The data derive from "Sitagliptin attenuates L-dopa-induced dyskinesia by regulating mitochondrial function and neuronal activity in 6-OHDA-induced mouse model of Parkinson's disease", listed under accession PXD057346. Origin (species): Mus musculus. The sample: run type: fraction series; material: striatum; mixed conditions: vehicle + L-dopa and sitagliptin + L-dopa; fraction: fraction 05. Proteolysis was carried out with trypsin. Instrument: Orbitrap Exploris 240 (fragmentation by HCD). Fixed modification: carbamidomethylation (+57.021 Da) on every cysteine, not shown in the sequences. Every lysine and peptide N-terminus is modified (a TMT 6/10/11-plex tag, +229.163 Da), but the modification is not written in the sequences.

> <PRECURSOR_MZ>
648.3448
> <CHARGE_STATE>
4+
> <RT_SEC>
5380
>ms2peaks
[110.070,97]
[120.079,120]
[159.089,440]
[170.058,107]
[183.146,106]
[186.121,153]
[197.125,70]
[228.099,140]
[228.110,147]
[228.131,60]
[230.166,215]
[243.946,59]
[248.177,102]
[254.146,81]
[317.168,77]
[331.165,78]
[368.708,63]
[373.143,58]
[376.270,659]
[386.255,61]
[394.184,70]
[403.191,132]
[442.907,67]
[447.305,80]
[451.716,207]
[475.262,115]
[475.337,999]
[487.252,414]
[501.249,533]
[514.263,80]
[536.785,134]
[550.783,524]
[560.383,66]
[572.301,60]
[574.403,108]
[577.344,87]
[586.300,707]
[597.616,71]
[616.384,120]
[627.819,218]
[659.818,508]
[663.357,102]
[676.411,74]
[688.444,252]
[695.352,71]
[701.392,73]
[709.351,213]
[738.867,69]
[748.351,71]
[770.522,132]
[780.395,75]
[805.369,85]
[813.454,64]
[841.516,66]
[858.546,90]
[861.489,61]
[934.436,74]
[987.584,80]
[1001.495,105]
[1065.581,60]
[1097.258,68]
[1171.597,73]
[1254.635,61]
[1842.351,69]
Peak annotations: imm(H) at 110.07, imm(W) at 159.09, int(PV) at 197.13, int(LN) at 228.13, intact tag at 230.17, int(GPV) at 254.15, b_3 2+ at 331.17, int(WEG) at 373.14, y_1 at 376.27, b_5-H2O 2+ at 394.18, b_5 2+ at 403.19, b_6 2+ at 451.72, y_2 at 475.34, b_7 2+ at 501.25, int(PVVAM(ox)) at 514.26, b_8 2+ at 550.78, y_3 at 574.40, b_9 2+ at 586.30, b_10 2+ at 659.82, y_4 at 688.44, b_11 2+ at 709.35, b_4 at 748.35, b_5 at 805.37, y_6-NH3 at 841.52, y_6 at 858.55, y_7 at 987.58, b_7 at 1001.50, b_9 at 1171.60, b_10-CH4SO at 1254.64
ID: YMHSGPVVAM(ox)VWEGLNVVK (99%)
Modifications: oxidation on M10 | Elemental formula: C113[13C]8H190N26[15N]2O30S2 | Calculated mass: 2589.3853 Da | Precursor mass error: -13.6 ppm | Share of listed intensity explained: 65% | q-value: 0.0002 | Neutral mass: 2589.350 Da | Order taken from the database: Y1-H3, G14-L15